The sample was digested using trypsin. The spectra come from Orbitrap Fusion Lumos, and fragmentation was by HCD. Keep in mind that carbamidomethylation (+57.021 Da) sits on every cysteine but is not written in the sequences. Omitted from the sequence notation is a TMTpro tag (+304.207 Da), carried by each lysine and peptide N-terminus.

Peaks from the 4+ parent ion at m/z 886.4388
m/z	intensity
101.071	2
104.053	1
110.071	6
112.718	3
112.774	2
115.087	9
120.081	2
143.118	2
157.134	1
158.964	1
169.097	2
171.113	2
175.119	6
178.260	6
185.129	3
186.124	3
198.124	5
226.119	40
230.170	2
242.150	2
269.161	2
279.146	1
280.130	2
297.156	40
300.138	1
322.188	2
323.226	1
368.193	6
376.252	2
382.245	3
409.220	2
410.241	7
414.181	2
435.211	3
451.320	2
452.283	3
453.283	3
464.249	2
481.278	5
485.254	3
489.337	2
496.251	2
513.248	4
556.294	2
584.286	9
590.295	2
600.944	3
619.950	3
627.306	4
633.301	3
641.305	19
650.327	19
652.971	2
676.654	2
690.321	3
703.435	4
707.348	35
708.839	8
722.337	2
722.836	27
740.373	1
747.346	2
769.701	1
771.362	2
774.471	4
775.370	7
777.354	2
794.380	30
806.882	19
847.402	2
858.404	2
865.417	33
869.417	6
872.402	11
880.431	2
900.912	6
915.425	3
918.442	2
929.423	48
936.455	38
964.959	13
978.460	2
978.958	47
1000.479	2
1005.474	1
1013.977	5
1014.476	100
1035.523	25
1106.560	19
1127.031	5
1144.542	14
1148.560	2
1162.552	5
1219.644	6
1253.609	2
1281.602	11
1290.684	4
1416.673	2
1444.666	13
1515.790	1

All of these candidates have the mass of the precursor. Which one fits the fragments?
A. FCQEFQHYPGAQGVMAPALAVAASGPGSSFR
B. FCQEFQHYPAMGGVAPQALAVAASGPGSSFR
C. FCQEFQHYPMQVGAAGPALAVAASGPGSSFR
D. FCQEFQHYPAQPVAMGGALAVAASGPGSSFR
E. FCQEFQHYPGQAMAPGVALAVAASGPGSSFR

Option B. Matched b and y ions: 24 for A, 31 for B, 28 for C, 25 for D and 26 for E.

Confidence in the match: very strong
Assigned peaks:
| m/z | ion |
|---|---|
| 175.119 | y1 +R |
| 322.188 | y2 +F |
| 409.220 | y3 +S |
| 496.251 | y4 +S |
| 650.327 | y6 +PG |
| 707.348 | y7 +G |
| 794.380 | y8 +S |
| 865.417 | y9 +A |
| 936.455 | y10 +A |
| 1035.523 | y11 +V |
| 1106.560 | y12 +A |
| 1219.644 | y13 +L |
| 1290.684 | y14 +A |
| 1515.790 | y16 +PQ |
| 452.283 | b1 +F |
| 740.373 | b3 +CQ |
| 869.417 | b4 +E |
| 1144.542 | b6 +FQ |
| 1281.602 | b7 +H |
| 641.305 | b7++ |
| 1444.666 | b8 +Y |
| 722.836 | b8++ |
| 771.362 | b9++ +P |
| 806.882 | b10++ +A |
| 872.402 | b11++ +M |
| 900.912 | b12++ +G |
| 929.423 | b13++ +G |
| 978.958 | b14++ +V |
| 1014.476 | b15++ +A |
| 1127.031 | b17++ +PQ |
| 1162.552 | b18++ +A |
| 633.301 | y6-NH3 |
| 690.321 | y7-NH3 |
| 777.354 | y8-NH3 |
| 847.402 | y9-H2O |
| 918.442 | y10-H2O |
| 1005.474 | b15-H2O++ |
| 1253.609 | a7 |
| 1416.673 | a8 |
| 143.118 | int VA-CO |
| 157.134 | int AL-CO |
| 169.097 | int PA |
| 171.113 | int VA |
| 185.129 | int AL |
| 198.124 | int PQ-CO |
| 226.119 | int PQ |
| 242.150 | int AVA |
| 297.156 | int APQ |
| 300.138 | int PAM |
| 368.193 | int APQA |
| 410.241 | int PQAL |
| 414.181 | int PAMGG |
| 481.278 | int PQALA |
| 513.248 | int PAMGGV |
| 101.071 | immonium Q |
| 104.053 | immonium M |
| 110.071 | immonium H |
| 120.081 | immonium F |